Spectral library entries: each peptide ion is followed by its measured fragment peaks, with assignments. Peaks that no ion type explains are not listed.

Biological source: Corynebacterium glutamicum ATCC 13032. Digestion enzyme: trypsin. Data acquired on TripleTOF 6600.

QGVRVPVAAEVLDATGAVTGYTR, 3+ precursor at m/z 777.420
136.077/0.204 <immonium Y>
175.116/0.144 <y1>
259.141/0.073 <y2-NH3>
441.258/0.116 <b4>
523.299/0.073 <b5-NH3>
540.328/0.155 <b5>
696.370/0.145 <y6>
719.430/0.109 <b7-NH3>
736.446/0.239 <b7>
789.467/0.198 <b8-H2O>
807.485/0.318 <b8>
824.433/0.375 <y8>
850.528/0.193 <a9>
861.488/0.157 <b9-NH3>
878.533/0.484 <b9>
925.487/0.337 <y9>
989.558/0.109 <b10-H2O>
996.514/0.266 <y10>
1007.570/1.000 <b10>
1106.624/0.136 <b11>
1111.536/0.289 <y11>
1224.646/0.157 <y12>
Posterior probability: 0.99